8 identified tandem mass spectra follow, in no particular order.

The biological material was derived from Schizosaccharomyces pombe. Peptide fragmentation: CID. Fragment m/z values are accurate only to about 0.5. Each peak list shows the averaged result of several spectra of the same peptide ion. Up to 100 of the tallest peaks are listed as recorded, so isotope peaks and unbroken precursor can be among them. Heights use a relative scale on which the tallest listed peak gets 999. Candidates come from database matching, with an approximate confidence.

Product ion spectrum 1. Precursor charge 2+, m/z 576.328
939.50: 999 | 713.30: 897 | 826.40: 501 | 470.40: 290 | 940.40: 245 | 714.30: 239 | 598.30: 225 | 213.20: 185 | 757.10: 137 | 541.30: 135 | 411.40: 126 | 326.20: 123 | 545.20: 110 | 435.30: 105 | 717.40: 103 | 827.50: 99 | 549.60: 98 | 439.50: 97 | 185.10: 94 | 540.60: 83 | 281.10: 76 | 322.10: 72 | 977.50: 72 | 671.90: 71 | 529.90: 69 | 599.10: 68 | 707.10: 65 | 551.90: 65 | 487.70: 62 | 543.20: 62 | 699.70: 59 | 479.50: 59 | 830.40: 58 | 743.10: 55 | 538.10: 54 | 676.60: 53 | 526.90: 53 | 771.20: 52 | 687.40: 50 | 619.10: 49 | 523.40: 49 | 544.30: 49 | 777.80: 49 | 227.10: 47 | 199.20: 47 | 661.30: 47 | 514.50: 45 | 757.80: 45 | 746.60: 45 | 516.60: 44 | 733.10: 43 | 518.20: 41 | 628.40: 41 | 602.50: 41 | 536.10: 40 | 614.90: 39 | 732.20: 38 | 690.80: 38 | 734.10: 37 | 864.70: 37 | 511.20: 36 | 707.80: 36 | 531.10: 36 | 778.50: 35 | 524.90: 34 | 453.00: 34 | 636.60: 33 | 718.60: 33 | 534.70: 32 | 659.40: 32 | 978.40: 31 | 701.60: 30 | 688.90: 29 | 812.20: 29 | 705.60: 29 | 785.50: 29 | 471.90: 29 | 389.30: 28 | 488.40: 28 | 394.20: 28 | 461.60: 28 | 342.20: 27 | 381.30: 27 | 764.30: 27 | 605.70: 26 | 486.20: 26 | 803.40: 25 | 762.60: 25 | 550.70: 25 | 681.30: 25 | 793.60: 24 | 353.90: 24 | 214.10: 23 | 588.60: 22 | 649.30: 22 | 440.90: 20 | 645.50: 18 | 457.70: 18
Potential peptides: {"LVLLDYLM[Oxidation]R": "99%"}
Assigned peaks: 939.50 = y7, 713.30 = y5, 826.40 = y6, 470.40 = y7++, 940.40 = y7 isotope, 714.30 = y5 isotope, 598.30 = y4, 213.20 = b2, 326.20 = b3, 435.30 = y3, 717.40 = b6, 827.50 = y6 isotope, 185.10 = a2, 322.10 = y2, 977.50 = b8, 830.40 = b7, 718.60 = b6 isotope, 978.40 = b8 isotope

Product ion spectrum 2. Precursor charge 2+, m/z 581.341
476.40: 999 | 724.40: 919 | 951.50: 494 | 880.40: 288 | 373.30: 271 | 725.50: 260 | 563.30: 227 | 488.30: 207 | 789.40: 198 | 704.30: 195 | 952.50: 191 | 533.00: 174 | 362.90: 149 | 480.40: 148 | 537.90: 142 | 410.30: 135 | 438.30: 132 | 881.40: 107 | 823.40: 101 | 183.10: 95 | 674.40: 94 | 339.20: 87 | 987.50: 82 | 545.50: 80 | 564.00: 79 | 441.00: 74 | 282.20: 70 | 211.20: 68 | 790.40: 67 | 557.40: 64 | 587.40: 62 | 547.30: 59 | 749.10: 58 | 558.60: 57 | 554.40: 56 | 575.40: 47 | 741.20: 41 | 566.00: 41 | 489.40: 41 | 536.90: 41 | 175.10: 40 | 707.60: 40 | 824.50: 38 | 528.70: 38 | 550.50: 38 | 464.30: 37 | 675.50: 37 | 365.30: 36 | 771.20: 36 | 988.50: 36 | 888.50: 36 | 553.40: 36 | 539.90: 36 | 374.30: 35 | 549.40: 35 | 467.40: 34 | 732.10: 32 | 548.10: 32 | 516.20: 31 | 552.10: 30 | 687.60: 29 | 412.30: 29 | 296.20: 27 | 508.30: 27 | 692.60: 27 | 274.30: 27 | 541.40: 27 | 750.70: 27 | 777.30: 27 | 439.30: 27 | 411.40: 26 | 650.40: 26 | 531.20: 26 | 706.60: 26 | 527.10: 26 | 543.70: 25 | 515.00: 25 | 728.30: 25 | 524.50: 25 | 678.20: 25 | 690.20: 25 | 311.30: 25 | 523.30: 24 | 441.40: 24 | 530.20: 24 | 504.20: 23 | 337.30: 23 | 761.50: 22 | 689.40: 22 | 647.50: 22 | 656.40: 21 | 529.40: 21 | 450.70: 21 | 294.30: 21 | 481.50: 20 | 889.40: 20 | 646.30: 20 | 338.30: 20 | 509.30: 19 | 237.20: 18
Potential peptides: {"PIAGVHVDVVR": "99%"}
Assigned peaks: 476.40 = y9++, 724.40 = y6, 951.50 = y9, 880.40 = y8, 373.30 = y3, 725.50 = y6 isotope, 488.30 = y4, 789.40 = b8, 952.50 = y9 isotope, 533.00 = y10++, 362.90 = y6++, 410.30 = a5, 438.30 = b5, 881.40 = y8 isotope, 823.40 = y7, 183.10 = a2, 674.40 = b7, 339.20 = b4, 987.50 = b10, 282.20 = b3, 211.20 = b2, 790.40 = b8 isotope, 557.40 = b6-H2O, 587.40 = y5, 575.40 = b6, 489.40 = y4 isotope, 175.10 = y1, 824.50 = y7 isotope, 675.50 = b7 isotope, 988.50 = b10 isotope, 888.50 = b9, 374.30 = y3 isotope, 274.30 = y2, 439.30 = b5 isotope, 656.40 = b7-H2O, 889.40 = b9 isotope

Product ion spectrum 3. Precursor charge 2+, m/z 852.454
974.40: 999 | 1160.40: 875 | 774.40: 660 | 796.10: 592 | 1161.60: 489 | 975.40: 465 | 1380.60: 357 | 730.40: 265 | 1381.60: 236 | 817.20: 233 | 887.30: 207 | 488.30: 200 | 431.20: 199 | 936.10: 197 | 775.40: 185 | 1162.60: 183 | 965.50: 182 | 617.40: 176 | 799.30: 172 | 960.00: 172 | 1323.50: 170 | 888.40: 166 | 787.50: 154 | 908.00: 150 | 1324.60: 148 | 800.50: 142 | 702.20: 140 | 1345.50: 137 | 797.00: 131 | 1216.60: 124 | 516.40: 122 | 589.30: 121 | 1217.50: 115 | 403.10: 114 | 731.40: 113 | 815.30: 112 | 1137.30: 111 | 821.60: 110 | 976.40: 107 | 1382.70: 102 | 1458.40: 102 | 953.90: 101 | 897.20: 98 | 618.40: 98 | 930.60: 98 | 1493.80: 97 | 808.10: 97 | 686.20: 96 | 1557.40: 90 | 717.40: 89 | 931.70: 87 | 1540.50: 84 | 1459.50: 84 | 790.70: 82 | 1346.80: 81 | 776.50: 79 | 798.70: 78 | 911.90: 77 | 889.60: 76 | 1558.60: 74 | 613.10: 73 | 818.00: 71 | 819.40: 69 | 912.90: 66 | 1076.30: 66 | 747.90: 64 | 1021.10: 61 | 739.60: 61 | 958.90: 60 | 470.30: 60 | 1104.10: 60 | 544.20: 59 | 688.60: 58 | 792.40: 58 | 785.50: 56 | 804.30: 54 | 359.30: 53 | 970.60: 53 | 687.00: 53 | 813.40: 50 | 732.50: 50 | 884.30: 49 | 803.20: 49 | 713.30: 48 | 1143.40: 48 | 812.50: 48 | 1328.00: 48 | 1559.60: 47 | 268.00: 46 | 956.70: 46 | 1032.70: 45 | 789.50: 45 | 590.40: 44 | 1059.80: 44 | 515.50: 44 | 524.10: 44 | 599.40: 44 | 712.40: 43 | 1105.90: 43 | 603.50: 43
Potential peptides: {"IPLGYWSLGNDELVK": "99%"}
Assigned peaks: 974.40 = y9, 1160.40 = y10, 774.40 = y7, 796.10 = y14++, 1161.60 = y10 isotope, 975.40 = y9 isotope, 1380.60 = y12, 730.40 = b6, 1381.60 = y12 isotope, 817.20 = b7, 887.30 = y8, 488.30 = y4, 775.40 = y7 isotope, 799.30 = b7-H2O, 1323.50 = y11, 1324.60 = y11 isotope, 702.20 = a6, 1345.50 = b12, 1216.60 = b11, 1217.50 = b11 isotope, 731.40 = b6 isotope, 930.60 = b8, 1493.80 = y13, 717.40 = y6, 470.30 = y4-H2O, 544.20 = b5, 359.30 = y3, 1143.40 = y10-NH3, 712.40 = b6-H2O

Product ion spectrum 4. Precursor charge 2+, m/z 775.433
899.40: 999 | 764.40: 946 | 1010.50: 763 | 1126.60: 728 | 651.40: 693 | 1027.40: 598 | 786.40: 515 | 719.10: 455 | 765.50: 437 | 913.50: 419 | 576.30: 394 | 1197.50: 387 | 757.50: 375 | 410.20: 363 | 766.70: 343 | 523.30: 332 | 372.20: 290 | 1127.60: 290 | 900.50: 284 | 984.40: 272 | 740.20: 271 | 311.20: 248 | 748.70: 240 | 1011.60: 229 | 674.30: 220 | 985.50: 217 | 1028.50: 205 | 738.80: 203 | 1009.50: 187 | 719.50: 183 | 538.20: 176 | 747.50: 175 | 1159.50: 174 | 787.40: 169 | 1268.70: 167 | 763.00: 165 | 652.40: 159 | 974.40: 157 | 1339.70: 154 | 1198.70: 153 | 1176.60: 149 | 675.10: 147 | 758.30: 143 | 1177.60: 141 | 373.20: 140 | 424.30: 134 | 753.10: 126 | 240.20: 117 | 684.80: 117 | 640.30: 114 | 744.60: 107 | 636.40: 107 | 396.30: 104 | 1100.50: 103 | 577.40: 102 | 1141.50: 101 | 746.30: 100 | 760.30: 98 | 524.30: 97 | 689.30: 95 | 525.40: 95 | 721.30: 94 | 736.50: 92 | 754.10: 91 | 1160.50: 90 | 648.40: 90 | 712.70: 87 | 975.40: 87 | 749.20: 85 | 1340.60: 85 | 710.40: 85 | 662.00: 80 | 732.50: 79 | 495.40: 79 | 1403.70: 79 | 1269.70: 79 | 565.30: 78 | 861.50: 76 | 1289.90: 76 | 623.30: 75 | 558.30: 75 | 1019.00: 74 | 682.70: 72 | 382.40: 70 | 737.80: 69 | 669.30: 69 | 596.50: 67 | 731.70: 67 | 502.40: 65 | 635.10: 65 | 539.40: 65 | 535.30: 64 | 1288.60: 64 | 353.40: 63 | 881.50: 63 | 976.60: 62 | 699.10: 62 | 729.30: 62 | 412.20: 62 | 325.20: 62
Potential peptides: {"IPAAAVQIPIGQEDK": "99%"}
Assigned peaks: 899.40 = y8, 764.40 = b8, 1010.50 = y9-NH3, 1126.60 = y10, 651.40 = b7, 1027.40 = y9, 786.40 = y7, 719.10 = y14++, 765.50 = b8 isotope, 576.30 = y5, 1197.50 = y11, 523.30 = b6, 1127.60 = y10 isotope, 900.50 = y8 isotope, 1011.60 = y9-NH3 isotope, 1028.50 = y9 isotope, 1009.50 = y9-H2O, 747.50 = b8-NH3, 787.40 = y7 isotope, 1268.70 = y12, 652.40 = b7 isotope, 1339.70 = y13, 1198.70 = y11 isotope, 424.30 = b5, 396.30 = a5, 577.40 = y5 isotope, 524.30 = b6 isotope, 689.30 = y6, 736.50 = a8, 1340.60 = y13 isotope, 495.40 = a6, 1403.70 = b14, 1269.70 = y12 isotope, 861.50 = b9, 623.30 = a7, 558.30 = y5-H2O, 1288.60 = b13, 881.50 = y8-H2O, 325.20 = a4

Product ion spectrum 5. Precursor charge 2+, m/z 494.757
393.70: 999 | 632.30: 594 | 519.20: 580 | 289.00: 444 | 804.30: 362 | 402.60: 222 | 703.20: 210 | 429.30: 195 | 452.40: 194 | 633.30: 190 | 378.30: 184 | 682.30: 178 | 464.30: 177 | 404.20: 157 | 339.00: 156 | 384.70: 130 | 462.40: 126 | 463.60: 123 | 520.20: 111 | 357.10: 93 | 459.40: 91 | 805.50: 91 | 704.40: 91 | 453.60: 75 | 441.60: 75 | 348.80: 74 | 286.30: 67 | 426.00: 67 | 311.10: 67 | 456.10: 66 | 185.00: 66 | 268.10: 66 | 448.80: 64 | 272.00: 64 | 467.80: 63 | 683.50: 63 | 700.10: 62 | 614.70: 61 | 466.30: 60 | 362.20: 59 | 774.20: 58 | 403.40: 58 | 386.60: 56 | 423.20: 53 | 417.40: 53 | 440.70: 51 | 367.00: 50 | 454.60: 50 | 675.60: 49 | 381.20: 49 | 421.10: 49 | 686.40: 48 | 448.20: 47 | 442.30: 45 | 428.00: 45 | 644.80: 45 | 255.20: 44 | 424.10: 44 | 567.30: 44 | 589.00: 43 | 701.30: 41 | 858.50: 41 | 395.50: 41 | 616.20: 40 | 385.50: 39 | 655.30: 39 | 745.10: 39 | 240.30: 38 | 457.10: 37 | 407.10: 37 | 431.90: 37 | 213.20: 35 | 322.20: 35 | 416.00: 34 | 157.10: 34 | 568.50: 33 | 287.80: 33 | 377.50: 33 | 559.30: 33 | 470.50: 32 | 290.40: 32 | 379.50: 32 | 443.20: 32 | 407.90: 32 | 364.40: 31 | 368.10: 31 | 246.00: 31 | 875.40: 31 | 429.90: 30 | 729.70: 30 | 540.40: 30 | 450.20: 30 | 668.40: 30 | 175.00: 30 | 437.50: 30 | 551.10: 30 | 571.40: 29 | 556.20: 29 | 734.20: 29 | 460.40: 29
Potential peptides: {"LATAIDDNR": "99%"}
Assigned peaks: 393.70 = y7-H2O++, 632.30 = y5, 519.20 = y4, 289.00 = y2, 804.30 = y7, 402.60 = y7++, 703.20 = y6, 429.30 = y8-H2O++, 452.40 = b5-H2O, 633.30 = y5 isotope, 682.30 = b7-H2O, 404.20 = y3, 339.00 = b4-H2O, 520.20 = y4 isotope, 357.10 = b4, 185.00 = b2, 268.10 = b3-H2O, 567.30 = b6-H2O, 875.40 = y8, 175.00 = y1

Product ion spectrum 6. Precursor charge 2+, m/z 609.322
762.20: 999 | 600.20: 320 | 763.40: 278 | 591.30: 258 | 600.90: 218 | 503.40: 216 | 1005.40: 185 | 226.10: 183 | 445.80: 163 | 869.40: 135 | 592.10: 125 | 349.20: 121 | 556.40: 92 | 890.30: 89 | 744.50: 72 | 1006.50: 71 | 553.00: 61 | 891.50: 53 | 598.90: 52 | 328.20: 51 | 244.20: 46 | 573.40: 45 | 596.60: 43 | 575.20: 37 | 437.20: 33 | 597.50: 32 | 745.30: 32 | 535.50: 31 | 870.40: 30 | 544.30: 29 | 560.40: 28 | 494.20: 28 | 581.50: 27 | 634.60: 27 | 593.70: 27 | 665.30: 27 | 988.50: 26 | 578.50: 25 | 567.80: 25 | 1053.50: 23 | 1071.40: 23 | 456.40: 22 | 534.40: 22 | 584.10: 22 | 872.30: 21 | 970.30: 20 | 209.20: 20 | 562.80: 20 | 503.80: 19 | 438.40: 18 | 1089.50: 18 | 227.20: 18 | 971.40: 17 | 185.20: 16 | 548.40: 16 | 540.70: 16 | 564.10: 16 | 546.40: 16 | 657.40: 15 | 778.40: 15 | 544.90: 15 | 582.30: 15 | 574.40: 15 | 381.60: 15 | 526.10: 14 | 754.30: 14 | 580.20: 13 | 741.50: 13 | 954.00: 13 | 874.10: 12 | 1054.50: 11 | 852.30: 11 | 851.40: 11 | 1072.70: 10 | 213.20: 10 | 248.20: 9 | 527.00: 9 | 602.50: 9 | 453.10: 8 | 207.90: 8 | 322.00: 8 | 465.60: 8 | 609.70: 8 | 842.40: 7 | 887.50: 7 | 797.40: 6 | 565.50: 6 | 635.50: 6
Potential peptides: {"LVDKPSNDTTK": "99%"}
Assigned peaks: 762.20 = y7, 600.20 = prec-H2O++, 503.40 = y9++, 1005.40 = y9, 445.80 = y8++, 869.40 = b8, 349.20 = y3, 890.30 = y8, 1006.50 = y9 isotope, 328.20 = b3, 870.40 = b8 isotope, 665.30 = y6, 988.50 = y9-NH3, 1053.50 = b10-H2O, 1071.40 = b10, 456.40 = b4, 872.30 = y8-H2O, 970.30 = b9

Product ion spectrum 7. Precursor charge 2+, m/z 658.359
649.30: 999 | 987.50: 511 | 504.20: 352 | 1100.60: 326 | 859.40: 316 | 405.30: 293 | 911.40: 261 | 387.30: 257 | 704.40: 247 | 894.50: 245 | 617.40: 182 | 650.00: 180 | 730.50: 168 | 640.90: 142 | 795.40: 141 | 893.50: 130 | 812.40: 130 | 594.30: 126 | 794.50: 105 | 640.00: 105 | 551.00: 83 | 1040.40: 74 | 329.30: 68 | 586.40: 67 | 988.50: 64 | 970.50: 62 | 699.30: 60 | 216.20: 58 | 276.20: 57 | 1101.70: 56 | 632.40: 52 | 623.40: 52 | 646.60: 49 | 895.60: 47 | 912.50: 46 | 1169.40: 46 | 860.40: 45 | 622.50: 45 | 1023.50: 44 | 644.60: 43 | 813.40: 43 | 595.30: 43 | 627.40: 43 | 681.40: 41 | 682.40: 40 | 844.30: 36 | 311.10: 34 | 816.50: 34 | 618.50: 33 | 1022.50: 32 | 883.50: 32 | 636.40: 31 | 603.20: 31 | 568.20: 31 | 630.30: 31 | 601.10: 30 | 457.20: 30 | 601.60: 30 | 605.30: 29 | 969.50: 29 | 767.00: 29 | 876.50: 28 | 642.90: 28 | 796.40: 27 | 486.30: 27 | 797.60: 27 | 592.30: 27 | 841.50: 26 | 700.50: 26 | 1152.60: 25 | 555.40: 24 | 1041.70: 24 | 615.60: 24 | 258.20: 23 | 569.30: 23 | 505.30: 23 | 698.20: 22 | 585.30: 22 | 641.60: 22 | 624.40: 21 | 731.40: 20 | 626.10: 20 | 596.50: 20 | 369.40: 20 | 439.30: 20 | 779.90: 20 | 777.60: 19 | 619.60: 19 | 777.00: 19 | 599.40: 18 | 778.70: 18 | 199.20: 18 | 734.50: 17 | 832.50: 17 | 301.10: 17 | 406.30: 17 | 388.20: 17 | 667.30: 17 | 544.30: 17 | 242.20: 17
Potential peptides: {"NTLQELLVEEK": "99%"}
Assigned peaks: 649.30 = prec-H2O++, 987.50 = y8, 504.20 = y4, 1100.60 = y9, 859.40 = y7, 405.30 = y3, 911.40 = b8, 387.30 = y3-H2O, 894.50 = b8-NH3, 617.40 = y5, 730.50 = y6, 795.40 = b7-NH3, 893.50 = b8-H2O, 812.40 = b7, 794.50 = b7-H2O, 551.00 = y9++, 1040.40 = b9, 329.30 = b3, 586.40 = b5, 988.50 = y8 isotope, 970.50 = y8-NH3, 699.30 = b6, 216.20 = b2, 276.20 = y2, 1101.70 = y9 isotope, 895.60 = b8-NH3 isotope, 912.50 = b8 isotope, 860.40 = y7 isotope, 1023.50 = b9-NH3, 813.40 = b7 isotope, 681.40 = b6-H2O, 311.10 = b3-H2O, 618.50 = y5 isotope, 1022.50 = b9-H2O, 568.20 = b5-H2O, 457.20 = b4, 969.50 = y8-H2O, 796.40 = b7-NH3 isotope, 486.30 = y4-H2O, 841.50 = y7-H2O, 1152.60 = b10-NH3, 258.20 = y2-H2O, 505.30 = y4 isotope, 731.40 = y6 isotope, 439.30 = b4-H2O, 406.30 = y3 isotope

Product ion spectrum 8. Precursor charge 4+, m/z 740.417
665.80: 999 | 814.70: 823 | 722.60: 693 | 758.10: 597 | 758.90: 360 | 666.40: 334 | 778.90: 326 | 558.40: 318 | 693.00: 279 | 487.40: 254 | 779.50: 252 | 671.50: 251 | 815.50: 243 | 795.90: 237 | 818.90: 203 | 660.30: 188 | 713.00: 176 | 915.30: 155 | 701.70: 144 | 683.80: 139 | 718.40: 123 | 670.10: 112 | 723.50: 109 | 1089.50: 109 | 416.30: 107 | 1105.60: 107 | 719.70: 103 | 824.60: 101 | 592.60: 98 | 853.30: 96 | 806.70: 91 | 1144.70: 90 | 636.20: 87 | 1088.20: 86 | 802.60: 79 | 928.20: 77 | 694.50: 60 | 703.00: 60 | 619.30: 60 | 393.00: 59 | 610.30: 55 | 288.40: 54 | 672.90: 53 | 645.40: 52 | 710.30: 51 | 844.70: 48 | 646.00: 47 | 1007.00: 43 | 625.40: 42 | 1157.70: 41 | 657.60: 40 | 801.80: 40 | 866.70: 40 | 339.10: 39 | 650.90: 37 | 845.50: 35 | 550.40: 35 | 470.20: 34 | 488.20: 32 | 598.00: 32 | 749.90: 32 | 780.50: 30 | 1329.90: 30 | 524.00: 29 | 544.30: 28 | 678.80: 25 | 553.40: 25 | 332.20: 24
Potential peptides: {"SLVLSYAHFSPSILIPASQYLLAAQLR": "99%"}
Assigned peaks: 665.80 = y12++, 814.70 = b15++ or y22-H2O+++, 722.60 = y13++, 778.90 = y14++, 558.40 = y5, 693.00 = b13-H2O++, 487.40 = y4, 671.50 = y6, 701.70 = b13++, 416.30 = y3, 1105.60 = b10, 1144.70 = b21++ or y10-H2O, 1088.20 = b20++, 393.00 = y7++, 288.40 = y2, 488.20 = y4 isotope, 553.40 = b10++